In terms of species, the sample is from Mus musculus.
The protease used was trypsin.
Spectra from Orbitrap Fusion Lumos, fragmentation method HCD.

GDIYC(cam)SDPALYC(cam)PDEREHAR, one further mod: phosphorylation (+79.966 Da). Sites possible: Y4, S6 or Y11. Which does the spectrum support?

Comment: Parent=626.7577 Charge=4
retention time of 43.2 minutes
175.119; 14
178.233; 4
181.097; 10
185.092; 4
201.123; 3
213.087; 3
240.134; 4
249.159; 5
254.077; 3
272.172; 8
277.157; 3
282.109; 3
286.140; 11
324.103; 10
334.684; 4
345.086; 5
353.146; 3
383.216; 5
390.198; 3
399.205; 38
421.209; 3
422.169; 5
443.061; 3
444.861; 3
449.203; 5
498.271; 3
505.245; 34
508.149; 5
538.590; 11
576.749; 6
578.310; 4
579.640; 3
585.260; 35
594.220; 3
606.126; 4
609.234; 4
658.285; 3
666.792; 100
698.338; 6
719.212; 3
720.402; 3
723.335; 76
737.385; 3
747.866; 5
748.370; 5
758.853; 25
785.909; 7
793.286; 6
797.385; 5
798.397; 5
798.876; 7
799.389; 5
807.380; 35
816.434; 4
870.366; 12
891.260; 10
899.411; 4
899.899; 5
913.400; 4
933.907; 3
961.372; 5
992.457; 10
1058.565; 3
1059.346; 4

S6 is the modified position, so the peptide reads GDIYC(cam)S(ph)DPALYC(cam)PDEREHAR. b4 at 449.203 and b5 at 609.234 can be matched with the modification on S6, but not with it on Y4. S6 accounts for y10 2+ at 666.792, y11 2+ at 723.335 and y13 2+ at 807.380, which Y11 cannot do.

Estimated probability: 99%
Peak labels:
ion	m/z
y10 2+	666.79
y11 2+	723.34
y6 2+	399.21
y9 2+	585.26
y13 2+	807.38
y8 2+	505.25
y12 2+	758.85
y1	175.12
y13 3+	538.59
b3	286.14
int YC(cam)	324.10
b7	891.26
y8-NH3	992.46
y9-NH3 2+	576.75
b7-H3PO4	793.29
y3	383.22
int IY-CO	249.16
b9-H3PO4	961.37
b4	449.20
int DP-CO	185.09
b5	609.23
y15-H3PO4 2+	899.41
b9	1059.35
int YC(cam)S(ph)D	606.13
y5 2+	334.68
y10-NH3 2+	658.29
a4	421.21
int DP	213.09
int C(cam)S(ph)D	443.06
y6-H2O 2+	390.20
y10 3+	444.86
int IY	277.16